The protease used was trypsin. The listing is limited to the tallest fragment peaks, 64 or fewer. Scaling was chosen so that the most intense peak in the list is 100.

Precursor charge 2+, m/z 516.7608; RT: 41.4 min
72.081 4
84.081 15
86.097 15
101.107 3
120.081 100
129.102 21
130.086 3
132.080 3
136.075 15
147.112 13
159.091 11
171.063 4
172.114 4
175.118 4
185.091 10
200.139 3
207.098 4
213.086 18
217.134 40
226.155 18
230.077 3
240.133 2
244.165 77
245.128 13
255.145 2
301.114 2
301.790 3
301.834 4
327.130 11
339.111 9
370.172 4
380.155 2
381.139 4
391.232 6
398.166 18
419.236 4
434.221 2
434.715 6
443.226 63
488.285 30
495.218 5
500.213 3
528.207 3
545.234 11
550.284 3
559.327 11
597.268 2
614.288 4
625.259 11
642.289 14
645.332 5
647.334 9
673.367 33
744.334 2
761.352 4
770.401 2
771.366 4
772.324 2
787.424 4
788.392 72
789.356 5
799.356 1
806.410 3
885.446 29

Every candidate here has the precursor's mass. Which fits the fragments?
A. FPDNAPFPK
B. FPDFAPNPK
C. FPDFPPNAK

Answer: A

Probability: 99%
Assigned peaks: [(84.081, "K-NH3 immonium"), (101.107, "K immonium"), (120.081, "F immonium"), (129.102, "y1-H2O"), (130.086, "y1-NH3"), (147.112, "y1"), (185.091, "int PD-CO"), (213.086, "int PD"), (217.134, "a2"), (226.155, "y2-H2O"), (230.077, "int DN"), (244.165, "y2"), (245.128, "b2"), (301.114, "int DNA"), (327.130, "int PDN"), (391.232, "y3"), (398.166, "int PDNA"), (434.221, "y8-H2O++"), (434.715, "y8-NH3++"), (443.226, "y8++"), (488.285, "y4"), (495.218, "int PDNAP"), (528.207, "b5-NH3"), (545.234, "b5"), (559.327, "y5"), (614.288, "a6"), (625.259, "b6-NH3"), (642.289, "b6"), (673.367, "y6"), (771.366, "y7-NH3"), (772.324, "b7-NH3"), (788.392, "y7"), (789.356, "b7"), (885.446, "y8")]